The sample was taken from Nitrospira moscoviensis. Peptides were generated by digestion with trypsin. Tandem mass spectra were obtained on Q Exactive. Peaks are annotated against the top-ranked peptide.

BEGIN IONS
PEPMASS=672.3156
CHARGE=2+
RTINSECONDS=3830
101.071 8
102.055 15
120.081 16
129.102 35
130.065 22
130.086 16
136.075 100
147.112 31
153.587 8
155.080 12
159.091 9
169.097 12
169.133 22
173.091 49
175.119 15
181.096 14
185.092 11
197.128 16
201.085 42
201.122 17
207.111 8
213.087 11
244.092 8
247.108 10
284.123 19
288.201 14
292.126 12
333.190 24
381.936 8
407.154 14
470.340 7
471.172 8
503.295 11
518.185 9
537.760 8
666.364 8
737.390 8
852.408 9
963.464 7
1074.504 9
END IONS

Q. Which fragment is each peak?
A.
* 101.071 = imm(Q)
* 102.055 = imm(E)
* 129.102 = y1-H2O
* 130.086 = y1-NH3
* 136.075 = imm(Y)
* 147.112 = y1
* 159.091 = imm(W)
* 173.091 = a2
* 201.085 = b2
* 244.092 = int(QD)
* 292.126 = int(YQ)
* 333.190 = y2
* 407.154 = int(YQD)
* 503.295 = y4
* 666.364 = y5
* 737.390 = y6
* 852.408 = y7
* 963.464 = y8-NH3

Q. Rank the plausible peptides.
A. AEYQDAYGLWK [very strong]

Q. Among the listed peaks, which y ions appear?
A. y1, y2, y4, y5, y6 and y7.

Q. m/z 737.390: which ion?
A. Peak m/z 737.390 -> y6: the last 6 residues (AYGLWK), charge 1+.